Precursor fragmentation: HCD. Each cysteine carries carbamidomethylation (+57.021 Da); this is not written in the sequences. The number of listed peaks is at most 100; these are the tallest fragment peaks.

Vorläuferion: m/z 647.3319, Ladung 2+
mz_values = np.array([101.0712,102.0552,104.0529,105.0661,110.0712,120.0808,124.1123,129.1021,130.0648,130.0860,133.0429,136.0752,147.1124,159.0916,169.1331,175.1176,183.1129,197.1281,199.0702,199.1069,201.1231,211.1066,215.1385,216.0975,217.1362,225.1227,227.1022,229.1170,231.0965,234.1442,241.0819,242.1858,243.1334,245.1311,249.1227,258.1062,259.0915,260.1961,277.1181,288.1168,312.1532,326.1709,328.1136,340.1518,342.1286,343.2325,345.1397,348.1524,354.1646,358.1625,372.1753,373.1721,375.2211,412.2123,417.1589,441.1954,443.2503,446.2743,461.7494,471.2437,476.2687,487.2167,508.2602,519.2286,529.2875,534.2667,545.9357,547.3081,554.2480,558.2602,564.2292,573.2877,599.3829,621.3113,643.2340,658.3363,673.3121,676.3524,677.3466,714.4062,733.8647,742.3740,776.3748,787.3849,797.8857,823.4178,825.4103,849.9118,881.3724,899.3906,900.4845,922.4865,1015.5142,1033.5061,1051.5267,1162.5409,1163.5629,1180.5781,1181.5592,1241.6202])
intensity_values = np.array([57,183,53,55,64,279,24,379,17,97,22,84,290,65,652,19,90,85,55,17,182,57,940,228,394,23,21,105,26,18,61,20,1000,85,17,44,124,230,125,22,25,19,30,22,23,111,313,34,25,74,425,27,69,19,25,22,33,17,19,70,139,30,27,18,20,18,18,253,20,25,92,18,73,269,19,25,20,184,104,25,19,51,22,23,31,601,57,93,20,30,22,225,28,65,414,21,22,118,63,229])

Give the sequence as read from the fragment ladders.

For precursor m/z 647.3319 and charge 2+: neutral mass 1292.649 Da.

The y ladder begins at 19.018 (water plus a proton) and is read from the C-terminus:
y1 147.1124: +128.0946 = K
y2 260.1961: +113.0837 = L/I
y3 375.2211: +115.0250 = D
y4 476.2687: +101.0476 = T
y5 547.3081: +71.0394 = A
y6 676.3524: +129.0443 = E
y7 823.4178: +147.0654 = F
y8 922.4865: +99.0687 = V
y9 1051.5267: +129.0402 = E
y10 1180.5781: +129.0514 = E
Remainder from the last y ion to MH+: 113.08 = L/I

b series read N-terminus first; origin at a proton (1.007):
b2 243.1334: +242.1261 = a gap that fits E + L/I, or K + N (order open)
b3 372.1753: +129.0419 = E
b4 471.2437: +99.0684 = V

Sequence matched: IEEVFEATDIK (theoretical mass 1292.650 Da). The masses do not tell L from I, so that choice is not read from the ladders.

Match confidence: 99%
Peak annotations:
243.1334,b2
215.1385,a2
823.4178,y7
372.1753,b3
1051.5267,y9
129.1021,y1-H2O
147.1124,y1
120.0808,imm(F)
547.3081,y5
260.1961,y2
922.4865,y8
676.3524,y6
102.0552,imm(E)
201.1231,EV-CO internal
476.2687,y4
277.1181,FE internal
259.0915,EE internal
1180.5781,y10
229.1170,EV internal
130.0860,y1-NH3
358.1625,EEV internal
471.2437,b4
375.2211,y3
241.0819,EE-H2O internal
211.1066,EV-H2O internal
348.1524,FEA internal
443.2503,a4
231.0965,EE-CO internal
354.1646,b3-H2O
417.1589,EATD internal
658.3363,y6-H2O
225.1227,b2-H2O
340.1518,EEV-H2O internal
288.1168,ATD internal
242.1858,y2-H2O
461.7494,y8(2+)
412.2123,y7(2+)
249.1227,FE-CO internal